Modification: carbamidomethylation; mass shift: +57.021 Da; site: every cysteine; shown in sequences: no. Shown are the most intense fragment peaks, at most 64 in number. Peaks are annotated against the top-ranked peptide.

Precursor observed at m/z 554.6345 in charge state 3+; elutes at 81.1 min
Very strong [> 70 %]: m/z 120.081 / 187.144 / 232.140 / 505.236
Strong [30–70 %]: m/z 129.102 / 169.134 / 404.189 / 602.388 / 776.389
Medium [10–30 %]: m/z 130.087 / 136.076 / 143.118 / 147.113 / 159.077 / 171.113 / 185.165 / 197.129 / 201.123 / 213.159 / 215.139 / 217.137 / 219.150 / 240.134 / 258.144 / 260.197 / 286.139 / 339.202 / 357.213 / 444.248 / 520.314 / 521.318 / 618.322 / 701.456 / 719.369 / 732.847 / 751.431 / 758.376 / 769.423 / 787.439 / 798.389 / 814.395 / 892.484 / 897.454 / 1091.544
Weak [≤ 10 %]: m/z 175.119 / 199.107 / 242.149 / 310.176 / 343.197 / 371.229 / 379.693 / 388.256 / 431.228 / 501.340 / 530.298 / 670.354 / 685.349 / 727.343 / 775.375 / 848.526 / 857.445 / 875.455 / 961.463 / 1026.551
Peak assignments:
m/z 175.119: y1 +R
m/z 232.140: y2 +G
m/z 404.189: y4 +GD
m/z 505.236: y5 +T
m/z 618.322: y6 +I
m/z 719.369: y7 +T
m/z 776.389: y8 +G
m/z 875.455: y9 +V
m/z 258.144: b2 +EK
m/z 357.213: b3 +V
m/z 787.439: b7
m/z 758.376: y8-H2O
m/z 379.693: y8-H2O^2
m/z 857.445: y9-H2O
m/z 1091.544: y11-H2O
m/z 240.134: b2-H2O
m/z 339.202: b3-H2O
m/z 769.423: b7-H2O
m/z 1026.551: b10-H2O
m/z 159.077: int. GT
m/z 169.134: int. VP-CO
m/z 187.144: int. TI-CO
m/z 197.129: int. VP
m/z 215.139: int. TI
m/z 371.229: int. VGTI
m/z 431.228: int. PVSF
m/z 530.298: int. PVSFV
m/z 120.081: immonium F
Matches:
1) EKVPVSFVGTITGDGR, 99%
Mods: none; Molecular formula: C73H120N20O24; Mass error: +1.9 ppm; Backbone bonds with an ion: 10 of 15; Source protein: Phosphoribosylformylglycinamidine synthase (NEMVEDRAFT_v1g79992, A7RFF5); Taxon: Nematostella vectensis; Order taken from the database: E1-K2, P4-F7, G13-D14

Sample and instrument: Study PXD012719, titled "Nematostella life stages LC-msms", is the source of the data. Biological source: Nematostella vectensis. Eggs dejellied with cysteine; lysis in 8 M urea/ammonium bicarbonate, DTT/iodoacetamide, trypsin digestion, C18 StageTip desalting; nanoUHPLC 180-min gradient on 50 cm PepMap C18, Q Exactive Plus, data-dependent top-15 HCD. The peptides come from proteins digested with trypsin. How were the ions fragmented? By HCD.